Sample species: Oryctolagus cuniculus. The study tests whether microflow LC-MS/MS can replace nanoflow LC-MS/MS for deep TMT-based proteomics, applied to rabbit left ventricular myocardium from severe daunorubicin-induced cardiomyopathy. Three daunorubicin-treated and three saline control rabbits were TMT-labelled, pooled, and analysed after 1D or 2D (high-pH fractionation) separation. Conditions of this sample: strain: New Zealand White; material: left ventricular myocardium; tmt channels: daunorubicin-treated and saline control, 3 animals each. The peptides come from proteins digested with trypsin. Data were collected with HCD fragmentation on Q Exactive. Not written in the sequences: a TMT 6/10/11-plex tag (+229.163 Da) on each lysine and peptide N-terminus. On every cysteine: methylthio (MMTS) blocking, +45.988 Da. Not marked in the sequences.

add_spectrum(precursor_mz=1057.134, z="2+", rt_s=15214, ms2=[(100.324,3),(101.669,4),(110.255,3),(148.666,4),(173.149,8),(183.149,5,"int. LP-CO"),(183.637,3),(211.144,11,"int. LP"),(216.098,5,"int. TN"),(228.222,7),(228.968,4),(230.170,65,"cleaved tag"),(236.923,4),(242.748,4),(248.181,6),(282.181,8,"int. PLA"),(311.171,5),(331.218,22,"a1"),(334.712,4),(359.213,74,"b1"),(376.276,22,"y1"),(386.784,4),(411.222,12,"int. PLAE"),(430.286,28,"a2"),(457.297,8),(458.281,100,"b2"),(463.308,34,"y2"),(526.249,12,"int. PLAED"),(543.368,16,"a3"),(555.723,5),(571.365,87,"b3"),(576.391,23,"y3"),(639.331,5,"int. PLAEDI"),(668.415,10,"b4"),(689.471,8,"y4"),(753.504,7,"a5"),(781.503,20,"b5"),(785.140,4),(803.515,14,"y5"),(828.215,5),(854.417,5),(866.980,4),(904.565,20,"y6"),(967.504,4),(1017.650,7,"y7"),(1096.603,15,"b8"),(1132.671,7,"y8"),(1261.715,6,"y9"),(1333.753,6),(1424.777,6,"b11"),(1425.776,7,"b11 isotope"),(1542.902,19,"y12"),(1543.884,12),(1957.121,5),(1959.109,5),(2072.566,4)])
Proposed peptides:
1. EVLPLAEDITNILSK (prob. 0.99)
Mods: only the fixed ones | Monoisotopic mass: 2112.2448 Da | Explained intensity: 84% | Neutral mass: 2112.253 Da | Order not shown by the fragments: none